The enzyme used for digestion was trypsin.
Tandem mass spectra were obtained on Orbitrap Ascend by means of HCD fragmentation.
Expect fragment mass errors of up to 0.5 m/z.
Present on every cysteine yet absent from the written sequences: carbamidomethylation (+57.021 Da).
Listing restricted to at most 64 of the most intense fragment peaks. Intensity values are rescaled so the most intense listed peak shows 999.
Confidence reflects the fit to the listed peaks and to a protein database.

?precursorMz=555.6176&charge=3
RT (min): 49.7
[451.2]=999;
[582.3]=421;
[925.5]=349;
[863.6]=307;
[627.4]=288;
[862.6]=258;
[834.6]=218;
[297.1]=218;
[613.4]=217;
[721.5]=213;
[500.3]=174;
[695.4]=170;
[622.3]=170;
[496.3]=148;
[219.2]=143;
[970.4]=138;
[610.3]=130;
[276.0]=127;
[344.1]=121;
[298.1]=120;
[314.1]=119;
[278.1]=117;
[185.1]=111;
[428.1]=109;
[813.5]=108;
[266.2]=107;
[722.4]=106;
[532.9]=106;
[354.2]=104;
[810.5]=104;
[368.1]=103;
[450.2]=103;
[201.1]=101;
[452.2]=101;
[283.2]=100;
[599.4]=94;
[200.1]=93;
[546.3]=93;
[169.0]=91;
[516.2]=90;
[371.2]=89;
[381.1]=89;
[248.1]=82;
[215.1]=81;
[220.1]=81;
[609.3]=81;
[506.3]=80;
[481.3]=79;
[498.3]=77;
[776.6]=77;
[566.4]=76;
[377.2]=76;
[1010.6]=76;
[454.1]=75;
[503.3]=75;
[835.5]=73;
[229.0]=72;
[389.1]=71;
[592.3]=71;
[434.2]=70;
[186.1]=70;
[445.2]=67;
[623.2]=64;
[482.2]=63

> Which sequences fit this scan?
1) LEQGQAIDDLMPAQK[Label:13C(6)15N(2)] [99%]

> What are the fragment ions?
215.1 [a2+], 283.2 [y2+], 354.2 [y3+], 371.2 [b3+], 428.1 [b4+ or b8++], 434.2 [y4-NH3+], 451.2 [y4+], 452.2 [y4+ 13C], 454.1 [y8-H2O++], 582.3 [y5+], 609.3 [b6-H2O+], 610.3 [b6-NH3+ or y11-H2O++], 627.4 [b6+], 695.4 [y6+], 776.6 [y14++], 810.5 [y7+], 925.5 [y8+], 970.4 [b9+]

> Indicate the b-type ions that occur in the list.
b3, b6 and b9.

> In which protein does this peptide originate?
Creatine kinase B-type (CKB, P12277), residues 367 to 381.